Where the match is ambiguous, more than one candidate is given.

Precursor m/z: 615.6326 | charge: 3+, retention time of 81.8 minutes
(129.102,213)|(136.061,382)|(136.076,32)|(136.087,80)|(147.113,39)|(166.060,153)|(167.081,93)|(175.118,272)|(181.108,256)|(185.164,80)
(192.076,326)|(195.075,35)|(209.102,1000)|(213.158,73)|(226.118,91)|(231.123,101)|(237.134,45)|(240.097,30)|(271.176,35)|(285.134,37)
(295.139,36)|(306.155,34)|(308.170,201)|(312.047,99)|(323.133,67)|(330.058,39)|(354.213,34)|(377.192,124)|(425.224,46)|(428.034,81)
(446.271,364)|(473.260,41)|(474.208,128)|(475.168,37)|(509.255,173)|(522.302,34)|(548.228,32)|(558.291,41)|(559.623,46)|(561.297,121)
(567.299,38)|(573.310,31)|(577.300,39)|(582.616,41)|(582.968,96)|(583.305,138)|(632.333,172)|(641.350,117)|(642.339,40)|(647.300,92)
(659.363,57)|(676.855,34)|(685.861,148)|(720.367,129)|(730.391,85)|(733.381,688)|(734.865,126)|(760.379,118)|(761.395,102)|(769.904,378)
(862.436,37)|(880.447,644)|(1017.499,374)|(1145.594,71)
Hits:
1. AHVS[Phospho]PQKHFTADSALR (0.99)
Mods: phosphorylation on S4 | Molecular formula: C77H122N25O26P | Precursor error: +1.6 ppm | Cleavages seen: 11 of 15 | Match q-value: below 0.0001 | Precursor neutral mass: 1843.876 Da
Interpreted peaks: 175.12 -> y1; 446.27 -> y4; 561.30 -> y5; 632.33 -> y6; 733.38 -> y7; 880.45 -> y8; 1017.50 -> y9; 509.26 -> y9²⁺; 1145.59 -> y10; 573.31 -> y10²⁺; 685.86 -> y12²⁺; 209.10 -> b2; 308.17 -> b3; 475.17 -> b4; 271.18 -> y2-NH3; 862.44 -> y8-H2O; 676.86 -> y12-H2O²⁺; 720.37 -> y13-H3PO4²⁺; 769.90 -> y14-H3PO4²⁺; 377.19 -> b4-H3PO4; 730.39 -> b7-H3PO4; 474.21 -> b8-H2O²⁺; 558.29 -> b10-H3PO4²⁺; 181.11 -> a2; 582.97 -> precursor-H3PO4³⁺; 226.12 -> internal-PQ; 237.13 -> internal-HV; 285.13 -> internal-HF; 354.21 -> internal-PQK; 583.31 -> precursor-H3PO4³⁺ 13C

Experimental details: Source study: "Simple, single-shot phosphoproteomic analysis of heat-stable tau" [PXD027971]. The study's record names Macaca mulatta and Rattus norvegicus. Conditions of this sample: material: dorsolateral prefrontal cortex; time: 25.3 years of age; age group: aged; extract: heat-stable fraction, TiO2 phosphopeptide enrichment. The sample was digested using trypsin. The instrument in this experiment was Q Exactive.